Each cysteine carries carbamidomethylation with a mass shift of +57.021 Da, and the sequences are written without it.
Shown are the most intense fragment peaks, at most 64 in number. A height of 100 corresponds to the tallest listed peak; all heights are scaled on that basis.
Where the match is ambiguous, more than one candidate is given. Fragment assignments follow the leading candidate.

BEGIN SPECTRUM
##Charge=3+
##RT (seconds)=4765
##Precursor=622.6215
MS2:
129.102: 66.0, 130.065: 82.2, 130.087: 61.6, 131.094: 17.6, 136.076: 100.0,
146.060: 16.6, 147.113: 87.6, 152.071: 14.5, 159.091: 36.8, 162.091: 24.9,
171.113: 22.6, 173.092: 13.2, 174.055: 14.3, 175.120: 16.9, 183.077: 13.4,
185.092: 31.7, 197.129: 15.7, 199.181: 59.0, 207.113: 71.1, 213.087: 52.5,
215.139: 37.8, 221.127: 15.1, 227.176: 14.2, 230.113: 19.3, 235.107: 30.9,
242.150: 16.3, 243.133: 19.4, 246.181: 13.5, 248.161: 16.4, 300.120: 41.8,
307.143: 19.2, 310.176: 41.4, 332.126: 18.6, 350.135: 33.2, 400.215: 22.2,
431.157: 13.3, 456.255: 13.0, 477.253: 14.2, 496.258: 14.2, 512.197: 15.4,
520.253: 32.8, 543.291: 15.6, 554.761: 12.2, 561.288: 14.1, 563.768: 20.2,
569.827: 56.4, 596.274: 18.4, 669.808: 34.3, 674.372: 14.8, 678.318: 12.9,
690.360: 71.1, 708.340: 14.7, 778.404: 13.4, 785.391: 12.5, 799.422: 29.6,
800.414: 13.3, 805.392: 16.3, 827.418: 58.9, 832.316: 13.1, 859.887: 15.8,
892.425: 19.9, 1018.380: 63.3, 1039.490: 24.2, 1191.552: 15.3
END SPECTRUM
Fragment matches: y1+ at 147.11, y2+ at 310.18, y14++ at 859.89, b2+ at 235.11, b3+ at 350.14, b6+ at 690.36, b7+ at 827.42, b9+ at 1039.49, b9++ at 520.25, b10++ at 563.77, b12++ at 669.81, y1-H2O+ at 129.10, y1-NH3+ at 130.09, b3-H2O+ at 332.13, b10-H2O++ at 554.76, a2+ at 207.11, a7+ at 799.42, int(SP) at 185.09, int(PD) at 213.09, int(PDS) at 300.12, int(PDW(+31.99)) at 431.16, int(DALR) at 456.26, int(PDSPD) at 512.20, imm Y at 136.08, imm W at 159.09
Candidate peptides:
#1 FSDALRHPDSPDW(+31.99)YK 0.75
#2 something unlisted 0.25
Precursor neutral mass: 1864.843 Da

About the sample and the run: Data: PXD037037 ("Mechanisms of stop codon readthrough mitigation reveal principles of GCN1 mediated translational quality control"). Species in the dataset: Caenorhabditis elegans and Homo sapiens. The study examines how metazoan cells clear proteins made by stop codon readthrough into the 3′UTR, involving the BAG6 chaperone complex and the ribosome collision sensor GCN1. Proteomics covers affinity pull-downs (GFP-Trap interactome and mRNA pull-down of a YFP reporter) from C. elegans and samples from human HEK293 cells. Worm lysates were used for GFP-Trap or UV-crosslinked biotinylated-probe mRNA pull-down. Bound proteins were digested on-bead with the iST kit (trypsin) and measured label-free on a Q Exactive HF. Protease used: trypsin. The instrument was Q Exactive HF, and the fragmentation method was HCD.